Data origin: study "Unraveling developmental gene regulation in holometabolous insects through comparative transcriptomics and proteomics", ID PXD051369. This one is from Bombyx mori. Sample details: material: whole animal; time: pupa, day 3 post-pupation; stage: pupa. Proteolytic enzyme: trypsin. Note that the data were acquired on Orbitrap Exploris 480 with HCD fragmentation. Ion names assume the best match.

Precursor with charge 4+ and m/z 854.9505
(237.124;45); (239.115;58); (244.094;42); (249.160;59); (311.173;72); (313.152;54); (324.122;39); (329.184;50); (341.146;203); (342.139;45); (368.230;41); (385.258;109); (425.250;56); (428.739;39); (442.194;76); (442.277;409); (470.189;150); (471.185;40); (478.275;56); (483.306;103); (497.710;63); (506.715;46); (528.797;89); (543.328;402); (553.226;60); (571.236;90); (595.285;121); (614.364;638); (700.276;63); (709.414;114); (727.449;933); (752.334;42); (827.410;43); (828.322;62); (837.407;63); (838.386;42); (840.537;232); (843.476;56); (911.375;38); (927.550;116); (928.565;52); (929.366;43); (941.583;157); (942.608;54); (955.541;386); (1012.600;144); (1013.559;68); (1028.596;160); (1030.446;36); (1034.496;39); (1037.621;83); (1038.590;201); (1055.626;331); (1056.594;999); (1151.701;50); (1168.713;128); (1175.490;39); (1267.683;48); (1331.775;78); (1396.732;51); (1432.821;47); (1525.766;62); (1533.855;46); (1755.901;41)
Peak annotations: 244.094 is internal NE, 311.173 is internal INT-H2O, 313.152 is internal TPN, 329.184 is internal INT, 341.146 is internal PNE, 368.230 is y3-NH3, 385.258 is y3, 425.250 is y4-NH3, 428.739 is b7++, 442.194 is internal TPNE, 442.277 is y4, 470.189 is internal PNEE, 478.275 is b8++, 483.306 is b4, 528.797 is b9++, 543.328 is y5, 571.236 is internal PNEET, 614.364 is y6, 727.449 is y7, 840.537 is y8, 927.550 is a8, 941.583 is y9, 955.541 is b8, 1028.596 is a9, 1037.621 is y10-H2O, 1055.626 is y10, 1056.594 is b9, 1168.713 is y11, 1267.683 is b11, 1331.775 is y12, 1396.732 is b12, 1432.821 is y13, 1525.766 is b13
Putative peptide: NVIRPEFVTPNEETEQTTYINTILATGPIR [confident]
Mods: none
Theoretical neutral mass: 3415.7623 Da
Matched intensity: 77%
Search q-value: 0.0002
Observed mass: 3415.773 Da